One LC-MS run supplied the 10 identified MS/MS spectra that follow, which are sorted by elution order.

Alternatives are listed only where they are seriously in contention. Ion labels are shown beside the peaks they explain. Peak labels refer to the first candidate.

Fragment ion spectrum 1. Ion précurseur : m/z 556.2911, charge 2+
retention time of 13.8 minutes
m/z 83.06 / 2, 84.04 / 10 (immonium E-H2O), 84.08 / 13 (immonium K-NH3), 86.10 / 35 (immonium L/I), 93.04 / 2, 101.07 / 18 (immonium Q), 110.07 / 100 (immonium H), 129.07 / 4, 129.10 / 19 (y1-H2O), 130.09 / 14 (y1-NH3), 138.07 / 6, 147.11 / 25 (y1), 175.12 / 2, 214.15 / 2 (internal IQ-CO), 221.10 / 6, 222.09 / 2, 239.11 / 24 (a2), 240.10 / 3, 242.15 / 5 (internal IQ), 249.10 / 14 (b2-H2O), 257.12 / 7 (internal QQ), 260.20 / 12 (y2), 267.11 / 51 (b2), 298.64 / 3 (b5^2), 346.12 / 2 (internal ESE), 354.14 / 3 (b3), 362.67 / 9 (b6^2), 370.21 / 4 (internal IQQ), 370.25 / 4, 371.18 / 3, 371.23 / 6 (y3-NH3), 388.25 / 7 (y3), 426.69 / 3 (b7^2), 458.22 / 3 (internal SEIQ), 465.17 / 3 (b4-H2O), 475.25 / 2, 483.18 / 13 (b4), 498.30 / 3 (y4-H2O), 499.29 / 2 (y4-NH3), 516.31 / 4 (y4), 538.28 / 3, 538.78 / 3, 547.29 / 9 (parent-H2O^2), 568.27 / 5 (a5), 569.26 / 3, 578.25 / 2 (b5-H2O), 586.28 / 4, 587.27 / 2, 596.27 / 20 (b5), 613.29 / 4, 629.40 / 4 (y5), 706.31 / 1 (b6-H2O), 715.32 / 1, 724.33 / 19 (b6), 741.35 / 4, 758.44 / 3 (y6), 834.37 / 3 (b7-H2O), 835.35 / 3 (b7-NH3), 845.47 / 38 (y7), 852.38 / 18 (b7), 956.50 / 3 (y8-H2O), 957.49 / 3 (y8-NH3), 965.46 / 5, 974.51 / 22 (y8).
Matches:
1) HESEIQQIK - 99%
Molecular formula: C47H78N14O17; Calculated mass: 1110.5669 Da; Precursor error: +0.6 ppm

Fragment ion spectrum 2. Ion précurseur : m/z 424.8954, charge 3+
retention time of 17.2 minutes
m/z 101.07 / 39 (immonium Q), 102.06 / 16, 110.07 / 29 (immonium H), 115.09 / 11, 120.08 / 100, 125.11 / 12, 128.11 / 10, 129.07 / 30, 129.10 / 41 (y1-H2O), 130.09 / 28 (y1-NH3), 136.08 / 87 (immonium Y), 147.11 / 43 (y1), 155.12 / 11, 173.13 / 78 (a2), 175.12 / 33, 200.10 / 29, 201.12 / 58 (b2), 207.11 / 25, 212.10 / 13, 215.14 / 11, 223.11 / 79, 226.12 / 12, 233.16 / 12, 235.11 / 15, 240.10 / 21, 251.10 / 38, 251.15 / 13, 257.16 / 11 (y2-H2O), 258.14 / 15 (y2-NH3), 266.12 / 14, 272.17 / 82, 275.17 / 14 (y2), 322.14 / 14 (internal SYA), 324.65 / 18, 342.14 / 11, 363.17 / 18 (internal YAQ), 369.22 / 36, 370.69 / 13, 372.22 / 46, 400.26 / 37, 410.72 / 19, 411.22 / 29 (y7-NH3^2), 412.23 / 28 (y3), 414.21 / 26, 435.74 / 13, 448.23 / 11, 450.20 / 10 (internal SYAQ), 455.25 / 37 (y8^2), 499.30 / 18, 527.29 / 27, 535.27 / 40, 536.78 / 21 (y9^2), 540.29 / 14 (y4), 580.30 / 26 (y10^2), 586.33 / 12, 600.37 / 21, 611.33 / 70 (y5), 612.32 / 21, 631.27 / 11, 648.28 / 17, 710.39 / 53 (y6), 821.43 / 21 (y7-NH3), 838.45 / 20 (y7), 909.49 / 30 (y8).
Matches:
1) LSYAQVAQHQK - 99%
Molecular formula: C56H89N17O17; Calculated mass: 1271.6622 Da; Precursor error: +1.7 ppm

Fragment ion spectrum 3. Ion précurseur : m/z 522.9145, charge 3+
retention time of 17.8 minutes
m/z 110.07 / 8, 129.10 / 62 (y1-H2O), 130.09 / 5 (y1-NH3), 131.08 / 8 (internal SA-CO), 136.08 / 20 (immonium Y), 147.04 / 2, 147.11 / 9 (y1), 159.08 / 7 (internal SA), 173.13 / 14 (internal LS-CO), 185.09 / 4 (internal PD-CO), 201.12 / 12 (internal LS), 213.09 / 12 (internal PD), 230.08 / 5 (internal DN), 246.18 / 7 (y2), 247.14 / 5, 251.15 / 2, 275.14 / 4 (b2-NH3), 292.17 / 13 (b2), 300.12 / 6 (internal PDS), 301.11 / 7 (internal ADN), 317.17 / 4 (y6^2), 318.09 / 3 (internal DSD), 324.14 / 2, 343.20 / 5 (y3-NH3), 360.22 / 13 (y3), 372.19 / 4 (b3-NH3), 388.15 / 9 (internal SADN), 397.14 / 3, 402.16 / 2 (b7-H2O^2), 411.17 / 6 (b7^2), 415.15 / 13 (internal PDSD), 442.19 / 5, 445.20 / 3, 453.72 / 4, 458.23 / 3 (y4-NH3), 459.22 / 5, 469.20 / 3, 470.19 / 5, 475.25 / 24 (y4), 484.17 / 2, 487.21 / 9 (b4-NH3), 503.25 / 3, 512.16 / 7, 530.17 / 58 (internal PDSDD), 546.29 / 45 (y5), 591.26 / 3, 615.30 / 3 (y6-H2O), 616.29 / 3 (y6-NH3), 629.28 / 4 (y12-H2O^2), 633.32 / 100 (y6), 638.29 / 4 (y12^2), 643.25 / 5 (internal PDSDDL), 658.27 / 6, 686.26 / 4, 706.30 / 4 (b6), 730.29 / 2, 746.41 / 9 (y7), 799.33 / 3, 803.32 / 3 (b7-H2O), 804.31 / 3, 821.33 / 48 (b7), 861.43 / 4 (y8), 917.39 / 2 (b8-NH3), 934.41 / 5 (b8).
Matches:
1) YKPDSDDLSADNVK - 99%
Molecular formula: C66H103N17O27; Calculated mass: 1565.7209 Da; Precursor error: +0.5 ppm

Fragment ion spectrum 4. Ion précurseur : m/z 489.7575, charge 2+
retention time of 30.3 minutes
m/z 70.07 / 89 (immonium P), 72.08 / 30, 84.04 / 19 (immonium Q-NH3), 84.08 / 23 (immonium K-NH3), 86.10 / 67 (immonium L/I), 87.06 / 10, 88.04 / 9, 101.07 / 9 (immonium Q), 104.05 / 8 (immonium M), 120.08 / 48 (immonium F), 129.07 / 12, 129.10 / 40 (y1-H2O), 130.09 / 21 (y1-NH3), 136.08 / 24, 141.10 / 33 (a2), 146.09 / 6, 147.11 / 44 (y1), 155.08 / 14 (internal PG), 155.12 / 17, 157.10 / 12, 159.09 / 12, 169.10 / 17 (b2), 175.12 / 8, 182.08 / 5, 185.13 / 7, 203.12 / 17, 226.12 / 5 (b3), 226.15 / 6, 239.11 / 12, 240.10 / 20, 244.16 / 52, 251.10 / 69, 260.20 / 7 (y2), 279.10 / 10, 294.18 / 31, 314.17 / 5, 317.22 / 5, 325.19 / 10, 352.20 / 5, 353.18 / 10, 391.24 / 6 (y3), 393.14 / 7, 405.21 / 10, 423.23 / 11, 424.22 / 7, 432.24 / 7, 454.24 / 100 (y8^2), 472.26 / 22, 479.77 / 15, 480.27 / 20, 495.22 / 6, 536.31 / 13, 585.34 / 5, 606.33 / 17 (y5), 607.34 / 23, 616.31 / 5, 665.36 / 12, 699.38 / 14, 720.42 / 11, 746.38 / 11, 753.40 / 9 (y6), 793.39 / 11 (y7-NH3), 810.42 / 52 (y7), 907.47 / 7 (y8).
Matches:
1) APGFSQMLK - 99%
Molecular formula: C44H71N11O12S; Calculated mass: 977.5004 Da; Precursor error: +0.0 ppm
Looks chimeric with: DYNLPMPK/2 at m/z 489.24, with y2 244.16, b2 279.10, b3 393.14, y4 472.26, y5 585.34, y6 699.38

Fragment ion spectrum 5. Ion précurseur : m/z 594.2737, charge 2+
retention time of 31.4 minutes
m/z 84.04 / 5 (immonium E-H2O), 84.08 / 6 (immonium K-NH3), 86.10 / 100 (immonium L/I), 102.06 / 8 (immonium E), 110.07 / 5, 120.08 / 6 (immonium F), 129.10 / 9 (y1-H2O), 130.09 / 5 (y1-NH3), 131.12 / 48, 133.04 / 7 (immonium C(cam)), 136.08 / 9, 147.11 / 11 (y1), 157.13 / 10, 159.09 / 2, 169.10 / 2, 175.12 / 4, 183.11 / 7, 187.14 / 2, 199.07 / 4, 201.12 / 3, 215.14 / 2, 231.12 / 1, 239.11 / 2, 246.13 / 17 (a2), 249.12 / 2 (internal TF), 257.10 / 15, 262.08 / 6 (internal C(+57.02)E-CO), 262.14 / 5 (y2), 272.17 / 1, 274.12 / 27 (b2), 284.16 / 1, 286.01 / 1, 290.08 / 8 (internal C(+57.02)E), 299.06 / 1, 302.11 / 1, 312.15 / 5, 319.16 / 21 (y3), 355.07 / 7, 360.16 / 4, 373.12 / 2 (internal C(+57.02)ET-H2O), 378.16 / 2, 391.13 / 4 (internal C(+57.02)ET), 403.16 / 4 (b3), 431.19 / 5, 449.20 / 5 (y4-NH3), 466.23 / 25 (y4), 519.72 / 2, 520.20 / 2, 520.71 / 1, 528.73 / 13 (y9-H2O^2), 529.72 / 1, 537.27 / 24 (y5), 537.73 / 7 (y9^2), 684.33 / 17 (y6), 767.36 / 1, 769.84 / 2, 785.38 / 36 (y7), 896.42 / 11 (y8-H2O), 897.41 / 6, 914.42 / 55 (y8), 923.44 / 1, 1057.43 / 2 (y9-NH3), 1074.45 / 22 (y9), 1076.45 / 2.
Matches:
1) LC(+57.02)ETFAFGDK - 99%
Molecular formula: C53H78N12O17S; Calculated mass: 1186.5329 Da; Precursor error: -0.0 ppm

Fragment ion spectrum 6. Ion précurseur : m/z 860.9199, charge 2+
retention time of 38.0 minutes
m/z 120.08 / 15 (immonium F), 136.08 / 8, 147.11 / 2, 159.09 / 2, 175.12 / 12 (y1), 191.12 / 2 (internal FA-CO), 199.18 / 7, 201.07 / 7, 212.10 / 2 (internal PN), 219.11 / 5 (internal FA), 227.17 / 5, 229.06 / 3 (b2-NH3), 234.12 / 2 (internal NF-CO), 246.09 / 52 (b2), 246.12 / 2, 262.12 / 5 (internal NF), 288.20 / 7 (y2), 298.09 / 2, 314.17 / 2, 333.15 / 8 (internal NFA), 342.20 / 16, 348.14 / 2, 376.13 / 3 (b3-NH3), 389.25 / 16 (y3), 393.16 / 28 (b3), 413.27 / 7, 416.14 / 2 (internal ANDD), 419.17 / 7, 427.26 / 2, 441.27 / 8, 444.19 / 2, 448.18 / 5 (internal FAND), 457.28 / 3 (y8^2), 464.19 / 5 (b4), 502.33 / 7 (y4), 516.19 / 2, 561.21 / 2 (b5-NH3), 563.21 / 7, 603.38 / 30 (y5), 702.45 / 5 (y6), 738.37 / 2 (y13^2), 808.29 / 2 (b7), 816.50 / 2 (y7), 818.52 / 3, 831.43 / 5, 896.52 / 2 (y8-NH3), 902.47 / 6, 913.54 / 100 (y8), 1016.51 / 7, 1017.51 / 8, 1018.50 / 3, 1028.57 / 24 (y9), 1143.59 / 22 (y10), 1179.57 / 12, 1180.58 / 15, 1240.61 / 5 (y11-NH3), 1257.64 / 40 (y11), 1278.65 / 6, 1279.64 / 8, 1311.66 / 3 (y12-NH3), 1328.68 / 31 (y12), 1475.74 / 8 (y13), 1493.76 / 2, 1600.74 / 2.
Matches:
1) MNFANDDPNVTLTIR - 99%
Molecular formula: C73H117N21O25S; Calculated mass: 1719.8250 Da; Precursor error: +0.1 ppm

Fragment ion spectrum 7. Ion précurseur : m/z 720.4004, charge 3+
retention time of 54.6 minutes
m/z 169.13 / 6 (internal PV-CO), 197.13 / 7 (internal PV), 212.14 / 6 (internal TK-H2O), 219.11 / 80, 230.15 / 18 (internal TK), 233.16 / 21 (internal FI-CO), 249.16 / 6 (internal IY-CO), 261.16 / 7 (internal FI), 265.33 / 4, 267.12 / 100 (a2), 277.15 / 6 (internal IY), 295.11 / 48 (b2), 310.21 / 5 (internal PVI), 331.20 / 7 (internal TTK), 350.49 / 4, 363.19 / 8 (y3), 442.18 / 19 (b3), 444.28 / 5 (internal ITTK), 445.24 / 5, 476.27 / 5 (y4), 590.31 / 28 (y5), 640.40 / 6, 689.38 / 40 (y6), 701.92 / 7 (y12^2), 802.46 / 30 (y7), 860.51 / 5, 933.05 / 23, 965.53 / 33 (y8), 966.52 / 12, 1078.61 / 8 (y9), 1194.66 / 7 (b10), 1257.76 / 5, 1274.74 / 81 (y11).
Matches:
1) YMFITTKPVIYLVNLSEK - 99%
Molecular formula: C103H163N21O27S; Calculated mass: 2158.1748 Da; Precursor error: +2.1 ppm

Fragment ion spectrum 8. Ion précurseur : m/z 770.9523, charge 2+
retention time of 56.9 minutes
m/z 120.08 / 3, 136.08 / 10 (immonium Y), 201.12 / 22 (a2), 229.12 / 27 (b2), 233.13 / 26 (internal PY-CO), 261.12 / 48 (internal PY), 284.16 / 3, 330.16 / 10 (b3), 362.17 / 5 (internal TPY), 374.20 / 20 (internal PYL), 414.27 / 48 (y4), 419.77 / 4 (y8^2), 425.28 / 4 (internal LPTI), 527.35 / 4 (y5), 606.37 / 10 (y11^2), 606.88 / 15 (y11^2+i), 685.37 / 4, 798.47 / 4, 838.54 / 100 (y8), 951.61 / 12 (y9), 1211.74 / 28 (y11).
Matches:
1) DLTPYLPTIIPGLK - 90%
Molecular formula: C74H121N15O20; Calculated mass: 1539.8912 Da; Precursor error: -0.8 ppm

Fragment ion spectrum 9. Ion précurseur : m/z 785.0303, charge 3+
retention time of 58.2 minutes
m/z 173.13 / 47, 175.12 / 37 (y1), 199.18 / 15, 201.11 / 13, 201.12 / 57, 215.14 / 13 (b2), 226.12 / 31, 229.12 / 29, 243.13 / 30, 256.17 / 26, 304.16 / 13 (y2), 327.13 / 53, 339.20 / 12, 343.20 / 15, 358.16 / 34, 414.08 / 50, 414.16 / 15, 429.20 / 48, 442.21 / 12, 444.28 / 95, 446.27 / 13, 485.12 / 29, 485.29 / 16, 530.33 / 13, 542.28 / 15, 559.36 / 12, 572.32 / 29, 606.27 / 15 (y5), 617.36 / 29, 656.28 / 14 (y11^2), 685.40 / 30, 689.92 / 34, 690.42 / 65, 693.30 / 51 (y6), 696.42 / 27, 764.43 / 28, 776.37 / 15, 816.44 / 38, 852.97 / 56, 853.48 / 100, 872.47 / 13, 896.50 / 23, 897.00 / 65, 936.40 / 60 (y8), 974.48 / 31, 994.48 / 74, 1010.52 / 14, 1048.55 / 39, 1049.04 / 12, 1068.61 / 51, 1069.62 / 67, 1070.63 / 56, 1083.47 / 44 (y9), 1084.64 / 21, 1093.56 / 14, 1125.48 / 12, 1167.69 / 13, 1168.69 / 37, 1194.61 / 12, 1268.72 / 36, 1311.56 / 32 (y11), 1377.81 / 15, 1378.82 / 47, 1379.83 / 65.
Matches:
1) LTDSPC(+57.02)ALIAPMFGWSGNMER - 90%
Molecular formula: C102H157N27O31S3; Calculated mass: 2352.0701 Da; Precursor error: -0.4 ppm

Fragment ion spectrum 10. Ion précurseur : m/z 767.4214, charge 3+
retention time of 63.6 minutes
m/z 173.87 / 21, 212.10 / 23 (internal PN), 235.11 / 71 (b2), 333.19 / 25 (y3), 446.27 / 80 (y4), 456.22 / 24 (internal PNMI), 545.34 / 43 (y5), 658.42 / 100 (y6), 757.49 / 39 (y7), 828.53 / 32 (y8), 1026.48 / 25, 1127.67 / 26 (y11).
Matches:
1) SFVPNMIGGAAQADLAVLVISAR - 90%
Molecular formula: C102H170N28O30S; Calculated mass: 2299.2358 Da; Precursor error: +2.8 ppm

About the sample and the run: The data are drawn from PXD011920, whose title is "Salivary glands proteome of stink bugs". Salivary glands of four mature females per species dissected, sonicated in extraction buffer, centrifuged; reduced, alkylated, 2D Clean-Up Kit, in-solution trypsin digestion; nanoLC-ESI Q Exactive Plus, positive mode. Sample conditions: material: salivary glands (mature females); extract: soluble protein, trypsin digest. enzyme=trypsin. The spectra were recorded on Q Exactive Plus.